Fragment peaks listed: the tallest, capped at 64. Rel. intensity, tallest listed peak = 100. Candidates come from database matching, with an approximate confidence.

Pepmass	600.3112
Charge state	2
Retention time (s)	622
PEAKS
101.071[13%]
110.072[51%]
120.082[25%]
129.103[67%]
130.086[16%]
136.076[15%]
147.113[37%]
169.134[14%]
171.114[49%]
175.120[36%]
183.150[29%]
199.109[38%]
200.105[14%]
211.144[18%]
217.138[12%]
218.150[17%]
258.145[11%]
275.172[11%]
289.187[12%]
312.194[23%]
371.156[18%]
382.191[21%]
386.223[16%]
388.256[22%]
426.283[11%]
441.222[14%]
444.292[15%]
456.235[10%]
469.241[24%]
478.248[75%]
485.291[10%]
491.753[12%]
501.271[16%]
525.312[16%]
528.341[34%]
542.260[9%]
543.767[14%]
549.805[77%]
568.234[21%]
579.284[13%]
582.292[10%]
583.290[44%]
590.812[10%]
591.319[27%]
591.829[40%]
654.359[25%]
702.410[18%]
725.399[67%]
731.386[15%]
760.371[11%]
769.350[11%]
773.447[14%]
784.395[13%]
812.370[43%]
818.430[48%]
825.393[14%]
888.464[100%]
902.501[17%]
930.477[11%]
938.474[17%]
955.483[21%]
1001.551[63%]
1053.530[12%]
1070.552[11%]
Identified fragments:
- y1, 147.113
- y2, 275.172
- y3, 388.256
- y6, 731.386
- y7, 818.430
- y8, 955.483
- y8 2+, 478.248
- y9 2+, 543.767
- b3, 382.191
- b7, 812.370
- y1-H2O, 129.103
- y1-NH3, 130.086
- y2-NH3, 258.145
- y8-H2O 2+, 469.241
- a2, 217.138
- immonium Q, 101.071
- immonium H, 110.072
Ranking:
1. LMHSEVDIQK (prob. 99%)
Elemental formula: C51H86N14O17S | Calculated monoisotopic mass: 1198.6016 Da | Precursor mass error: +5.2 ppm | Intensity explained: 31% | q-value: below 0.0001 | Source protein: Antitoxin (DEACI_1997, A0A8S0WZZ1) | Residues: 59-68 | Protein's organism: Acididesulfobacillus acetoxydans | Neutral mass: 1198.608 Da | Order taken from the database: E5-D7
Looks chimeric with: TPLYAEHVAAK [z=2] - b2 199.109, y2 218.150, y3 289.187, b3 312.194, y5 525.312, y6 654.359, y7 725.399, y8 888.464

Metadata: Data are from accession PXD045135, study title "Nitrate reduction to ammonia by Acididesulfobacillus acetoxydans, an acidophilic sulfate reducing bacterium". The material is from Acididesulfobacillus acetoxydans. Experimental condition: strain: DSM 29876; material: cells; medium: anoxic basal medium with glycerol and yeast extract; time: mid-exponential phase; treatment: nitrate as electron acceptor (20 mM nitrate). The proteins had been digested by trypsin. The instrument in this experiment was Orbitrap Exploris 480; ions were fragmented by HCD.